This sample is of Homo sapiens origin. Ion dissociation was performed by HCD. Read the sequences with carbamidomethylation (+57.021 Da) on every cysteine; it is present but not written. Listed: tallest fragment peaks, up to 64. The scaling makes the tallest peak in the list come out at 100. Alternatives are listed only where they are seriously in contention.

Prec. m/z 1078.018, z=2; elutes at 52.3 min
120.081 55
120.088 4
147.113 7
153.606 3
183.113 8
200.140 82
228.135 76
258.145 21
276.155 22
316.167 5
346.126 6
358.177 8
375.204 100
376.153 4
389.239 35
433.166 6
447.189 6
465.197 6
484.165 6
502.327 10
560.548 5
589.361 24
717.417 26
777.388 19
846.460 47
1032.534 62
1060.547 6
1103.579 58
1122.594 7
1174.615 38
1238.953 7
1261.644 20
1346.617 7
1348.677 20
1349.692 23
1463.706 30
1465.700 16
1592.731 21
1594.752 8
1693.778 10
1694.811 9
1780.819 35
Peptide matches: {"NLFSTEDSSAAWEQSLLEK": 0.99}
Molecular formula: C94H143N23O35
Explained intensity: 87%
Order not fixed by the main ion series: N1-L2
Explained peaks: 147.11 -> y1; 276.16 -> y2; 389.24 -> y3; 502.33 -> y4; 589.36 -> y5; 717.42 -> y6; 846.46 -> y7; 1032.53 -> y8; 1103.58 -> y9; 1174.62 -> y10; 1261.64 -> y11; 1348.68 -> y12; 1463.71 -> y13; 1592.73 -> y14; 1693.78 -> y15; 1780.82 -> y16; 228.14 -> b2; 375.20 -> b3; 258.15 -> y2-H2O; 358.18 -> b3-NH3; 200.14 -> a2; 346.13 -> internal TED; 465.20 -> internal FSTE; 120.08 -> immonium F; 1349.69 -> y12 isotope